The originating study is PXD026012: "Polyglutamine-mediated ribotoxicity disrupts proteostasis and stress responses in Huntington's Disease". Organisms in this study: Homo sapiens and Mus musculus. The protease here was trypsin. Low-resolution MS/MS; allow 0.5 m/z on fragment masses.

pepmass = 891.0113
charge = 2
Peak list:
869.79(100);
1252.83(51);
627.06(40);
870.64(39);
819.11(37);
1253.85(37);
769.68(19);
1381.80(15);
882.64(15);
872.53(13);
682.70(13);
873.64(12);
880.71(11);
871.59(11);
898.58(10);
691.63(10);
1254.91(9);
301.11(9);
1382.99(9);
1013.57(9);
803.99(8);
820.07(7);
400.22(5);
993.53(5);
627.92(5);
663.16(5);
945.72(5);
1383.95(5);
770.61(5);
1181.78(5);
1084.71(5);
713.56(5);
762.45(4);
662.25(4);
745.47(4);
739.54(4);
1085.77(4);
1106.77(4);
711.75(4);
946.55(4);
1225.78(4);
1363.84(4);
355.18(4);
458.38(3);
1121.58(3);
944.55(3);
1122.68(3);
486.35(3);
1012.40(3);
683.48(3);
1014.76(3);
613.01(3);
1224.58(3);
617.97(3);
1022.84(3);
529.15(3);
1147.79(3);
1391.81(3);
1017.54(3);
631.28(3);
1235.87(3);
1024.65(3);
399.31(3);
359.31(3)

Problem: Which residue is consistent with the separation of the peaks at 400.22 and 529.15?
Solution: The gap comes to 128.93. The residue that fits is glutamate (E), residue mass 129.04.

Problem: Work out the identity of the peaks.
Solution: y3 (359.31), y4 (458.38), y7 (713.56), y9 (898.58), y10 (1013.57), y11 (1084.71), y13 (1252.83), y13++ (627.06), y14 (1381.80), y14++ (691.63), y16++ (769.68), y17++ (819.11), b3 (301.11), b4 (400.22), b5 (529.15), b13 (1224.58), y14-H2O (1363.84), y10 isotope (1014.76), y11 isotope (1085.77), y13 isotope (1253.85), y14 isotope (1382.99)

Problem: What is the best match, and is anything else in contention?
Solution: [Carbamyl]-TVGVEPAADGKGVVVVIK
Match confidence: highly likely
Alternatives: none

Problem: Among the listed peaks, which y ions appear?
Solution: y3, y4, y7, y9, y10, y11, y13, y14, y16 and y17.